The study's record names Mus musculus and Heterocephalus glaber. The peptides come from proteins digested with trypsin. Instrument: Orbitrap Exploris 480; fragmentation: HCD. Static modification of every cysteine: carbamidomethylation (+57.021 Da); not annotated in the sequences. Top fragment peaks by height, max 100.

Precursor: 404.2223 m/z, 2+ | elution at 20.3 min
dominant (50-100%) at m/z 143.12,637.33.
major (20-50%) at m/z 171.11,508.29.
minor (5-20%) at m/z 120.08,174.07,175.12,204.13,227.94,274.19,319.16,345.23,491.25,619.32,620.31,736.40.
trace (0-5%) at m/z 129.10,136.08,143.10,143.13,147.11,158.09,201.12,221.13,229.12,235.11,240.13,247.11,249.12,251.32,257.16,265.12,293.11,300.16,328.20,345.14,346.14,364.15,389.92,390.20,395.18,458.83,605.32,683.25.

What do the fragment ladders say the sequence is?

The neutral mass of the precursor (m/z 404.2223, 2+) is 806.430 Da.

y series from the C-terminal end, starting value H2O + H+ (19.018):
y1 175.12: +156.10 = R
y2 274.19: +99.07 = V
y3 345.23: +71.04 = A
y4 508.29: +163.06 = Y
y5 637.33: +129.04 = E
y6 736.40: +99.07 = V
The last y ion falls 71.04 short of MH+, which corresponds to A

Beginning at a proton (1.007), read the b ions from the N-terminus:
b2 171.11: +170.10 = a gap that fits A + V, or G + L/I (order open)
b3 300.16: +129.05 = E

The sequence assigned to this spectrum is AVEYAVR, and its computed mass is 806.429 Da.

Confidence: 99%
Annotation: imm(Y) (136.08) | a2 (143.12) | y1-NH3 (158.09) | b2 (171.11) | y1 (175.12) | int. VE-CO (201.12) | int. VE (229.12) | int. YA (235.11) | y2-NH3 (257.16) | int. EY-CO (265.12) | y2 (274.19) | int. EY (293.11) | b3 (300.16) | y3-NH3 (328.20) | y3 (345.23) | int. EYA-H2O (346.14) | int. EYA (364.15) | y4 (508.29) | y5-H2O (619.32) | y5-NH3 (620.31) | y5 (637.33) | y6 (736.40)